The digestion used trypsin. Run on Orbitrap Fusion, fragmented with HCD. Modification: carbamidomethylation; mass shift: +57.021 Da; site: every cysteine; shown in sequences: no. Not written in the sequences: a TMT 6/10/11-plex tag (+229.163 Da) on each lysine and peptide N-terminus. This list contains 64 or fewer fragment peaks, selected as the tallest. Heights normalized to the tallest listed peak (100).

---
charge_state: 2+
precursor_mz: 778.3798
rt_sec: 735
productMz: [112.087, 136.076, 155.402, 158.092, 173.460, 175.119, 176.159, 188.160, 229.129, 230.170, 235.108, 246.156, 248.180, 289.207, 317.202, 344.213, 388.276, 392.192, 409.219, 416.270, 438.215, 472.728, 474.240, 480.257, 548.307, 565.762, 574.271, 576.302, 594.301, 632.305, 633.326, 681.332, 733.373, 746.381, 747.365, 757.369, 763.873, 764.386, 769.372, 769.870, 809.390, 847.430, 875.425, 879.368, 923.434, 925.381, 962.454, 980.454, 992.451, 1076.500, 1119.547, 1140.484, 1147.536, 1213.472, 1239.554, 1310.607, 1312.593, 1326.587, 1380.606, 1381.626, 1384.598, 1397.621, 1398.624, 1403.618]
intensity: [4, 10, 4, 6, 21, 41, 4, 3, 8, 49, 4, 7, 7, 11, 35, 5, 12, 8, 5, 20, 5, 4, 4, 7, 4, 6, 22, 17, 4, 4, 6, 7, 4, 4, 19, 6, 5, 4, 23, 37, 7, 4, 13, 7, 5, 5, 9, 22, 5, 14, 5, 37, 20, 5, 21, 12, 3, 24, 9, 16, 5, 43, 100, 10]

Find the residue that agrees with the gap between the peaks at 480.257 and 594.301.
The separation is 114.044, consistent with asparagine (N) at residue mass 114.043.

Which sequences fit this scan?
SVCGNQSNAYAR
Match confidence: 99%
Alternatives: none in contention

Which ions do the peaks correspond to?
y1 = 175.12, y2 = 246.16, y3 = 409.22, y4 = 480.26, y5 = 594.30, y6 = 681.33, y7 = 809.39, y8 = 923.43, y9 = 980.45, y10 = 1140.48, y11 = 1239.55, b1 = 317.20, b2 = 416.27, b3 = 576.30, b4 = 633.33, b5 = 747.37, b6 = 875.43, b7 = 962.45, b8 = 1076.50, b9 = 1147.54, b10 = 1310.61, b11 = 1381.63, y1-NH3 = 158.09, y2-NH3 = 229.13, y3-NH3 = 392.19, a1 = 289.21, a2 = 388.28, a3 = 548.31, a6 = 847.43, a9 = 1119.55, precursor-H2O++ = 769.37, precursor-NH3++ = 769.87, int. AY = 235.11, imm R-NH3 = 112.09, imm Y = 136.08, whole tag = 230.17

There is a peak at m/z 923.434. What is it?
The m/z 923.434 peak is y8, meaning the last 8 residues (NQSNAYAR), charge 1+.

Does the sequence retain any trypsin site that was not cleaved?
Zero missed sites.